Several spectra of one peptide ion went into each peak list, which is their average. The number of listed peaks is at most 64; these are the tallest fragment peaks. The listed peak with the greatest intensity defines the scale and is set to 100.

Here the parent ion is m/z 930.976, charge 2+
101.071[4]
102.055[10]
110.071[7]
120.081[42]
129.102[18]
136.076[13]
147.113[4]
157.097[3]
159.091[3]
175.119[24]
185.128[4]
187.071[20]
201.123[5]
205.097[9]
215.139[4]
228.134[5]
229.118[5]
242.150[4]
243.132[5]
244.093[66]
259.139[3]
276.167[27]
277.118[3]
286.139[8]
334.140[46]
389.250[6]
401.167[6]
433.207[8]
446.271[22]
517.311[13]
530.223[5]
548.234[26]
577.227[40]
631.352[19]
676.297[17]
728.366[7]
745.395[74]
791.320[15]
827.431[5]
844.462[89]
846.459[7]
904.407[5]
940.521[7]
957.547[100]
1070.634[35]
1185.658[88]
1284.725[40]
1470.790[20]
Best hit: [Carbamyl]-AEFGEVDILVNNAGITR
Match confidence: 99%
Not ruled out: none
Chemical formula: C80H129N23O28 | Theoretical neutral mass: 1859.9377 Da | Intensity explained: 90% | Protein match: 3-oxoacyl-[acyl-carrier-protein] reductase FabG (fabG, P0AEK2) | Stretches of unproven order: A1-E2, G4-E5
Peaks accounted for: 175.119 y1 | 276.167 y2 | 389.250 y3 | 446.271 y4 | 517.311 y5 | 631.352 y6 | 745.395 y7 | 844.462 y8 | 957.547 y9 | 1070.634 y10 | 1185.658 y11 | 1284.725 y12 | 1470.790 y14 | 244.093 b2 | 577.227 b5 | 676.297 b6 | 791.320 b7 | 904.407 b8 | 259.139 y2-NH3 | 728.366 y7-NH3 | 827.431 y8-NH3 | 940.521 y9-NH3 | 187.071 int GE | 201.123 int EV-CO | 205.097 int FG | 215.139 int IT | 229.118 int EV | 242.150 int AGI | 277.118 int EF | 286.139 int GEV | 334.140 int EFG | 401.167 int GEVD | 433.207 int FGEV | 102.055 E immonium | 120.081 F immonium

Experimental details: Organism: Escherichia coli. Fragmentation type: HCD.